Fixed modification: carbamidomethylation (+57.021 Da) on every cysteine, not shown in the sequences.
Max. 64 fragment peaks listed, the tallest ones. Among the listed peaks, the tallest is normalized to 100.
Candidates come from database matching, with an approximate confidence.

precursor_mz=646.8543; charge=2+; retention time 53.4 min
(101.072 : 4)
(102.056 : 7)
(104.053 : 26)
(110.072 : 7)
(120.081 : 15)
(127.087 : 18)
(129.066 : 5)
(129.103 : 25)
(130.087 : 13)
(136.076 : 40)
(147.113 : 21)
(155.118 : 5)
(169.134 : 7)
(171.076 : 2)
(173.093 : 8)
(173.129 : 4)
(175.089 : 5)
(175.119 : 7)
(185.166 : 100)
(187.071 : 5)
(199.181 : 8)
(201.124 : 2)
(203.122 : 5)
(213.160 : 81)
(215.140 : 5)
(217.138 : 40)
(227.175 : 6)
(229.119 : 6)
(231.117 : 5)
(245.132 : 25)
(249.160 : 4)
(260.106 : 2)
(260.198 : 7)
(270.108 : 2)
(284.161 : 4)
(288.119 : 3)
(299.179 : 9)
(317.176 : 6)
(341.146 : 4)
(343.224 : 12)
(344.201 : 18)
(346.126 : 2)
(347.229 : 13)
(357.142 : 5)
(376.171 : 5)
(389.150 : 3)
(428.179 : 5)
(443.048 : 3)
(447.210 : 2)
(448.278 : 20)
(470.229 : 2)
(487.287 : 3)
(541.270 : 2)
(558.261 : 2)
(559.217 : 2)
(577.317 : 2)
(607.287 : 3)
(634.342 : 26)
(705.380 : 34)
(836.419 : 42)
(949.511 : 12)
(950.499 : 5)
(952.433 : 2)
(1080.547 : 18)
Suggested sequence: LVMLMAGETSIK [35%] or IVMLMAGETSIK [30%] or IVMIMAGETSIK [30%]
The sequence fits with Ile and with Leu.
What each peak is (first sequence): y1 (147.113); y2 (260.198); y3 (347.229); y4 (448.278); y5 (577.317); y6 (634.342); y7 (705.380); y8 (836.419); y9 (949.511); y10 (1080.547); b2 (213.160); b3 (344.201); y1-H2O (129.103); y1-NH3 (130.087); a2 (185.166); int. AG-CO (101.072); int. AG (129.066); int. SI-CO (173.129); int. GE (187.071); int. SI (201.124); int. VM-CO (203.122); int. ML-CO (217.138); int. VM (231.117); int. ML (245.132); int. MAG (260.106); int. GET-H2O (270.108); int. GET (288.119); int. MLM (376.171); int. MAGE (389.150); int. MLMA (447.210); E immonium (102.056); M immonium (104.053)

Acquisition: Cleavage enzyme: trypsin. The spectra were recorded on Q Exactive.